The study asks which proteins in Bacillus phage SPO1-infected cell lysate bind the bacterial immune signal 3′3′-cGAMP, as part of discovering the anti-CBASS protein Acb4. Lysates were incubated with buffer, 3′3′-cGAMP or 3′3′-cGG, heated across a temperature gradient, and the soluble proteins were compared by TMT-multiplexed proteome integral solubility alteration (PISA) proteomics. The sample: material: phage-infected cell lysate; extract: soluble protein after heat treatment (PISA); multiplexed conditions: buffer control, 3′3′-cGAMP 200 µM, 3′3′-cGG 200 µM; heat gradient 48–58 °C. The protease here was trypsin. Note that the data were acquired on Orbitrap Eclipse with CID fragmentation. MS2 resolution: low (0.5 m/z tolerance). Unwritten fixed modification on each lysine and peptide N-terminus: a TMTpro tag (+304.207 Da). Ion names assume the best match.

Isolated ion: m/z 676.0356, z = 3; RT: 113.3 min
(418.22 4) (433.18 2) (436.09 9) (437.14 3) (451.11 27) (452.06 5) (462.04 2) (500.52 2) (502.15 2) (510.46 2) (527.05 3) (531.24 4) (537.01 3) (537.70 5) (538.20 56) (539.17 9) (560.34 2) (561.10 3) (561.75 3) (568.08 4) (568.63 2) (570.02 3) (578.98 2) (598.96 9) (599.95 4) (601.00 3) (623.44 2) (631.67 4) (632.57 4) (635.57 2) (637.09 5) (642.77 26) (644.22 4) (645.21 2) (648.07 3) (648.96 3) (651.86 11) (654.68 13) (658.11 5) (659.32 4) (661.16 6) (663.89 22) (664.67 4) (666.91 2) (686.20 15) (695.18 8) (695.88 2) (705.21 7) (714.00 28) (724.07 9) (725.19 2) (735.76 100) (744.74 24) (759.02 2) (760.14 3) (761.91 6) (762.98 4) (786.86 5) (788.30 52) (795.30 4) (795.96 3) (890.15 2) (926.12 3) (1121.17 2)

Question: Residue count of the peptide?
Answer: Number of residues: 12.

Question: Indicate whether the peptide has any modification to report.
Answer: No, there is none to report.

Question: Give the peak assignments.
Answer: 451.11 y1+; 452.06 y1+ 13C; 538.20 y2+; 539.17 y2+ 13C; 642.77 b8-H2O++; 651.86 b8++; 661.16 b3+; 686.20 b9-H2O++; 695.18 b9++; 724.07 y4+; 725.19 y4+ 13C; 735.76 b10-H2O++; 744.74 b10++; 788.30 b11++

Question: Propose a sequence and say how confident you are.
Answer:
* VQEVYESYSVSK (very high)

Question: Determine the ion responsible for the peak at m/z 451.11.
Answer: At m/z 451.11: y1+, corresponding to the last residue (K), charge 1+.

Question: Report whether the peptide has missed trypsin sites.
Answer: None.

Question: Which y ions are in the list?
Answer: y1, y2 and y4.

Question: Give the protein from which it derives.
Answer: Gp0.6 (0.6, B6V2X7), residues 78 to 89.